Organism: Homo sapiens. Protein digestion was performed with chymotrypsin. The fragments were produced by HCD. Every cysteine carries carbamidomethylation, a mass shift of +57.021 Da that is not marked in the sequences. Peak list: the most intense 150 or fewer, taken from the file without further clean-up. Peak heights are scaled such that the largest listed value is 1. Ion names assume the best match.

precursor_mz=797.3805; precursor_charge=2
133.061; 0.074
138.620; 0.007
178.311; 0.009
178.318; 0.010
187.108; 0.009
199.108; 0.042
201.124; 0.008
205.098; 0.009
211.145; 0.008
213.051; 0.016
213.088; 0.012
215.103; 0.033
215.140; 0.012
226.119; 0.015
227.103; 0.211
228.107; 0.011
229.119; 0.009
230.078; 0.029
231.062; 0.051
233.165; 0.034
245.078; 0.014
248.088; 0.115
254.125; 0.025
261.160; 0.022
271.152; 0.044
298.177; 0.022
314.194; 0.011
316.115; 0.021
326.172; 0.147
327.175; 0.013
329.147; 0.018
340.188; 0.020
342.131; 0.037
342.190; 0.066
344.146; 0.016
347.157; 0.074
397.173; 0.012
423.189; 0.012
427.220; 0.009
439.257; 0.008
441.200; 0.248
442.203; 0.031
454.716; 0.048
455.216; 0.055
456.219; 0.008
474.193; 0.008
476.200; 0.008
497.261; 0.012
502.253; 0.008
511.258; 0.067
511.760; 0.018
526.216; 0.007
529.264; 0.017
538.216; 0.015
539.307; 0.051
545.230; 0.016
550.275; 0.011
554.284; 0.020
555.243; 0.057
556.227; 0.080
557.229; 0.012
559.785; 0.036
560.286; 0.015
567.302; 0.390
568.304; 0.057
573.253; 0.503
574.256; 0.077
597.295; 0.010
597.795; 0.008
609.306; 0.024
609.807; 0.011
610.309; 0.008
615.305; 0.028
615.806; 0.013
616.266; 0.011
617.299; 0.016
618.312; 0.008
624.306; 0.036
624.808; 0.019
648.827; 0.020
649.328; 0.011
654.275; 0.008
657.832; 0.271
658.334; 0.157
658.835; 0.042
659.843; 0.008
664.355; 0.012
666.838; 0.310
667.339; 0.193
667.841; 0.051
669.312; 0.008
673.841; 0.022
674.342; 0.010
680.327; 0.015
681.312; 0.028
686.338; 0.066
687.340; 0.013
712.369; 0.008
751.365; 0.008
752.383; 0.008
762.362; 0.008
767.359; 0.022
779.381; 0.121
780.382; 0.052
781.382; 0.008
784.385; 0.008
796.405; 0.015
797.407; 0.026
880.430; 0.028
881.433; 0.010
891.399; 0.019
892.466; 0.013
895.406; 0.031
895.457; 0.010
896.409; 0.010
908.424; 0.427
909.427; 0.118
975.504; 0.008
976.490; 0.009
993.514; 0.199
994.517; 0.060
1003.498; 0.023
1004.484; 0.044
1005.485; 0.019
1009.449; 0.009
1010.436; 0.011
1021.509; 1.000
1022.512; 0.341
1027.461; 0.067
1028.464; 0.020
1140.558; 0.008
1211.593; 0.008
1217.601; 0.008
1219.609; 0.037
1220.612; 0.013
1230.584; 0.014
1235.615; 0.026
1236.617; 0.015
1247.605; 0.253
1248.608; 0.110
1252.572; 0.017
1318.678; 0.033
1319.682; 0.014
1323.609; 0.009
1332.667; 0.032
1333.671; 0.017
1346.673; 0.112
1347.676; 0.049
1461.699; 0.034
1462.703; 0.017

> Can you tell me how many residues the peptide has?
It has 14 residues.

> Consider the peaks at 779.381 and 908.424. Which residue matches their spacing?
Observed 129.043, residue mass 129.043, matched to glutamate (E).

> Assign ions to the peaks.
b9+: 1021.509
y5+: 573.253
b8+: 908.424
b5+: 567.302
b9+ M+1: 1022.512
b11+: 1247.605
internal-PEVD: 441.200
internal-PE: 227.103
a9+: 993.514
internal-PEV: 326.172
b7+: 779.381
b8+ M+1: 909.427
y2+: 248.088
b12+: 1346.673
b11+ M+1: 1248.608
y5-NH3+: 556.227
y5+ M+1: 574.256
y1+: 133.061
y3+: 347.157
b9++: 511.258
y9+: 1027.461
b3+: 342.190
y6+: 686.338
a9+ M+1: 994.517
y5-H2O+: 555.243
b5+ M+1: 568.304
internal-PDEL: 455.216
b7+ M+1: 780.382
a5+: 539.307
y2-NH3+: 231.062
b12+ M+1: 1347.676
b8++: 454.716
b9-NH3+: 1004.484
b2+: 271.152
internal-PE-CO: 199.108
a11+: 1219.609
internal-PDE: 342.131
b11++: 624.306
b10++: 559.785
b13+: 1461.699
internal-VD: 215.103
a12+: 1318.678
internal-PEVD M+1: 442.203
y2-H2O+: 230.078
internal-PDELPE: 681.312
b11-H2O++: 615.305
a8+: 880.430
b2-NH3+: 254.125
b9-H2O+: 1003.498
b12++: 673.841
y9+ M+1: 1028.464
internal-ELP: 340.188
b8-NH3+: 891.399
b9-NH3+ M+1: 1005.485
b11++ M+1: 624.808
y3-H2O+: 329.147
b9++ M+1: 511.760
b13+ M+1: 1462.703
y11+: 1252.572
internal-EVD: 344.146
internal-PQ: 226.119
internal-PQPDEL: 680.327
b10++ M+1: 560.286
a12+ M+1: 1319.682
b11-NH3+: 1230.584
internal-DE: 245.078
y6+ M+1: 687.340
internal-PEV M+1: 327.175
a11+ M+1: 1220.612
b11-H2O++ M+1: 615.806
y5-NH3+ M+1: 557.229
b6+: 664.355
internal-PD: 213.088
internal-PE M+1: 228.107
a3+: 314.194
b5-NH3+: 550.275
y9-NH3+: 1010.436
b12++ M+1: 674.342
a8+ M+1: 881.433
internal-EV: 229.119
y9-H2O+: 1009.449
y12+: 1323.609
internal-VD-CO: 187.108
y6-NH3+: 669.312
internal-LP: 211.145
internal-PDEL M+1: 456.219
internal-EV-CO: 201.124
b9-H2O++: 502.253
y4+: 476.200
internal-LPEV: 439.257
b7-NH3+: 762.362
b7+ M+2: 781.382

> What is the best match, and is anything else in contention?
NRAPQPDELPEVDN (confident)